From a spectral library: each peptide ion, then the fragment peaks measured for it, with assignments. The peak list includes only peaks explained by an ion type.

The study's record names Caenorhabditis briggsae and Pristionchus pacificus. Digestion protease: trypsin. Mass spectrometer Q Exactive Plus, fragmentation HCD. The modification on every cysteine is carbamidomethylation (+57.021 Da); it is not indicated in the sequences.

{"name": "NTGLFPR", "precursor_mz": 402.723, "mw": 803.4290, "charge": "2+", "data": [[70.066,212,"Imm-P"],[74.061,306,"Imm-T"],[86.097,1000,"Imm-L/I"],[87.056,434,"a1"],[120.081,396,"Imm-F"],[175.119,285,"y1"],[188.103,558,"a2"],[216.098,574,"b2"],[255.146,162,"y2-NH3"],[272.173,403,"y2"],[273.119,71,"b3"],[393.717,153,"precursor-H2O++"],[394.210,139,"precursor-NH3++"],[419.241,425,"y3"],[532.325,214,"y4"],[589.346,973,"y5"],[690.390,70,"y6"]]}
Probability: 0.99

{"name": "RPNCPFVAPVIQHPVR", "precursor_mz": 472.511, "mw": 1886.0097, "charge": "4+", "data": [[133.043,64,"Imm-C(cam)"],[141.102,71,"AP-CO internal"],[143.118,51,"VA-CO internal"],[169.097,104,"AP internal"],[169.133,373,"PV-CO internal"],[171.113,54,"VA internal"],[175.119,110,"y1"],[186.124,40,"y3++"],[197.129,314,"PV internal"],[217.134,282,"PF-CO internal"],[245.129,132,"PF internal"],[247.145,47,"FV internal"],[254.161,274,"b2"],[256.110,31,"b4-NH3++"],[264.621,198,"b4++"],[268.168,98,"VAP internal"],[310.212,70,"PVI internal"],[313.147,241,"b5++"],[315.859,279,"y8+++"],[344.196,61,"PFV internal"],[354.215,30,"y3-NH3"],[368.204,162,"b3"],[371.240,390,"y3"],[375.224,174,"y6++"],[381.251,40,"APVI internal"],[386.682,99,"b6++"],[424.760,134,"y7++"],[436.215,79,"b7++"],[438.272,75,"PVIQ internal"],[453.937,29,"y12+++"],[500.239,131,"a4"],[508.300,390,"y4"],[508.804,610,"y9++"],[511.210,37,"b4-NH3"],[528.235,1000,"b4"],[558.336,106,"y10++"],[575.329,33,"PVIQH internal"],[636.357,363,"y5"],[744.361,109,"a6"],[749.442,585,"y6"],[772.355,549,"b6"],[843.431,59,"a7"],[848.510,240,"y7"],[871.427,139,"b7"],[942.457,58,"b8"],[945.562,282,"y8"],[1016.605,66,"y9"],[1115.668,29,"y10"]]}
Probability: 0.99

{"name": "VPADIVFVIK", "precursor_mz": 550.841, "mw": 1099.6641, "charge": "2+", "data": [[84.082,40,"Imm-K-NH3"],[86.097,320,"Imm-L/I"],[120.081,80,"Imm-F"],[129.103,74,"y1-H2O"],[130.086,46,"y1-NH3"],[141.102,108,"PA-CO internal"],[147.113,157,"y1"],[169.097,161,"PA internal"],[169.134,146,"a2"],[197.129,125,"b2"],[260.197,61,"y2"],[268.166,25,"b3"],[284.126,74,"PAD internal"],[359.265,21,"y3"],[383.192,21,"b4"],[397.208,47,"PADI internal"],[496.279,39,"b5"],[501.305,1000,"y9++"],[506.335,40,"y4"],[605.402,60,"y5"],[643.346,26,"PADIVF internal"],[718.483,35,"y6"],[742.414,52,"b7"],[833.514,159,"y7"],[841.476,19,"b8"],[904.550,237,"y8"],[1001.605,98,"y9"]]}
Probability: 0.99

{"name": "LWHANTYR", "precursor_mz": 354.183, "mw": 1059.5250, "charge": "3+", "data": [[74.061,65,"Imm-T"],[86.097,1000,"Imm-L/I"],[110.072,91,"Imm-H"],[136.076,254,"Imm-Y"],[159.092,94,"Imm-W"],[175.119,147,"y1"],[296.151,27,"WH-CO internal"],[324.146,162,"WH internal"],[338.181,47,"y2"],[372.182,27,"y6-H2O++"],[372.675,24,"y6-NH3++"],[381.188,276,"y6++"],[395.181,22,"WHA internal"],[437.228,21,"b3"],[439.230,37,"y3"],[465.223,40,"y7-H2O++"],[465.715,278,"y7-NH3++"],[474.227,157,"y7++"],[553.272,45,"y4"],[607.286,21,"y5-NH3"],[624.310,209,"y5"],[761.367,27,"y6"]]}
Probability: 0.99

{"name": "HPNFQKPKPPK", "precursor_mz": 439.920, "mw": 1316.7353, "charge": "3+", "data": [[101.072,97,"Imm-Q"],[110.072,1000,"Imm-H"],[120.081,122,"Imm-F"],[129.102,937,"y1-H2O"],[130.086,91,"y1-NH3"],[147.113,170,"y1"],[212.103,93,"PN internal"],[226.155,93,"y2-H2O"],[235.119,197,"b2"],[244.166,221,"y2"],[283.687,93,"y5++"],[323.209,122,"y3-H2O"],[331.151,57,"b3-H2O"],[341.218,520,"y3"],[359.169,49,"PNF internal"],[394.236,60,"y10+++"],[433.915,179,"precursor-H2O+++"],[434.249,213,"precursor-H2O+++ M+1"],[478.219,44,"b4-H2O"],[496.231,64,"b4"],[529.283,44,"b9-NH3++"],[542.318,68,"y9++"],[566.368,186,"y5"],[582.333,52,"y10-NH3++"],[590.845,464,"y10++"],[606.275,59,"b5-H2O"],[624.287,85,"b5"],[694.466,57,"y6"]]}
Probability: 0.99